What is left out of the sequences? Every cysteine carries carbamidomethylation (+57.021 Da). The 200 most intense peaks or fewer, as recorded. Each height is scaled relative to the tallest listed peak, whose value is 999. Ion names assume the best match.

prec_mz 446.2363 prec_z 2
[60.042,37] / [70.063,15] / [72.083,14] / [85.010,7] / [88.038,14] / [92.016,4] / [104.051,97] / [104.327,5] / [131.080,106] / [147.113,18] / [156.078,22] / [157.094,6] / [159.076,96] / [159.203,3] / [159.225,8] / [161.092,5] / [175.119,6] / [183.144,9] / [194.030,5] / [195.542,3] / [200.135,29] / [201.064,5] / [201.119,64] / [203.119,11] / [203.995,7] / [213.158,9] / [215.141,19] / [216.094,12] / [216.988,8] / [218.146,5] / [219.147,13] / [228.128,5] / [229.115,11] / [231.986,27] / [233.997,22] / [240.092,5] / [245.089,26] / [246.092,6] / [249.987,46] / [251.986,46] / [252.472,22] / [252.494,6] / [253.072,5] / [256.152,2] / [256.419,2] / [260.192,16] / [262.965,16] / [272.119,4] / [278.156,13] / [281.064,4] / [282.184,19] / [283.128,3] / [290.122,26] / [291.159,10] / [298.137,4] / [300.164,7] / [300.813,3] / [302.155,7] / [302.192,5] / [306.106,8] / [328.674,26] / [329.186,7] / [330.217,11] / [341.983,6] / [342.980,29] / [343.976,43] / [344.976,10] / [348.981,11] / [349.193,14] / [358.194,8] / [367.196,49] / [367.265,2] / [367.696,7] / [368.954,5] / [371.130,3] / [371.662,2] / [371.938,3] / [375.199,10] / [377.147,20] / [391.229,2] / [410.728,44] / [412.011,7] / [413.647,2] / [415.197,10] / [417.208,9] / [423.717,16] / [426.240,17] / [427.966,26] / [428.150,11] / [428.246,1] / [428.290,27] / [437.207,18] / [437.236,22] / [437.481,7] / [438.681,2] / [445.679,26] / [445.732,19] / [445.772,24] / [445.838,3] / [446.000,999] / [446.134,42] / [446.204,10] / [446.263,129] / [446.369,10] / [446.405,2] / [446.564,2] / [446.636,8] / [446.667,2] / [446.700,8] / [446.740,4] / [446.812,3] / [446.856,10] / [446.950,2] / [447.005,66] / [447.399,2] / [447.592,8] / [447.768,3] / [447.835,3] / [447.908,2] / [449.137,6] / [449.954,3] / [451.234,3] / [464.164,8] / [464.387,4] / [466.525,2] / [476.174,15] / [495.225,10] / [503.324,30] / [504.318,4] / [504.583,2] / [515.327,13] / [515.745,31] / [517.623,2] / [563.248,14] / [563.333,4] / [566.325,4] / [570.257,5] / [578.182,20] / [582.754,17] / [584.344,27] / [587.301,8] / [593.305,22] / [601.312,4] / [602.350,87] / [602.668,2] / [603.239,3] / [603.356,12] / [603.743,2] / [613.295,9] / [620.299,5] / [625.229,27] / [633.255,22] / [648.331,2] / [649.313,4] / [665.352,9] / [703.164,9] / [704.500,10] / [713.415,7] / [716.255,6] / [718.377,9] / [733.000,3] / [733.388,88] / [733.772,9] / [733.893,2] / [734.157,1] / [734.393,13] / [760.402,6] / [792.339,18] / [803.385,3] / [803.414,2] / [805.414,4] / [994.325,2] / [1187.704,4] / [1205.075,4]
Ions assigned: 147.113 -> y1 +K; 218.146 -> y2 +A; 428.290 -> y4 +PL; 515.327 -> y5 +S; 602.350 -> y6 +S; 733.388 -> y7 +M; 367.196 -> y7^2; 159.076 -> b2 +SA; 290.122 -> b3 +M; 377.147 -> b4 +S; 584.344 -> y6-H2O; 358.194 -> y7-H2O^2; 131.080 -> a2; 437.236 -> prec-H2O^2; 70.063 -> Imm-P; 104.051 -> Imm-M; 367.696 -> y7^2 iso1; 603.356 -> y6 iso1
Peptide: SAMSSPLAK (95%)
Modified residues: none
Molecular formula: C37H66N10O13S
Monoisotopic mass: 890.4532 Da
Precursor mass error: +5.5 ppm
Bonds covered: 6 of 8
Neutral mass: 890.458 Da

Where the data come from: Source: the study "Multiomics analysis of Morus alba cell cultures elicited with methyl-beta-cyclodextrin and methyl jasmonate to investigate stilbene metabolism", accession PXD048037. Material from Morus alba was analysed. Experimental condition: material: suspension culture cells; extract: total protein, phenol extraction, tryptic digest; treatment: control (unelicited); time: 72 h. Cleavage enzyme: trypsin. The measurements used 6550 iFunnel Q-TOF LC/MS as the mass spectrometer and CID for fragmentation.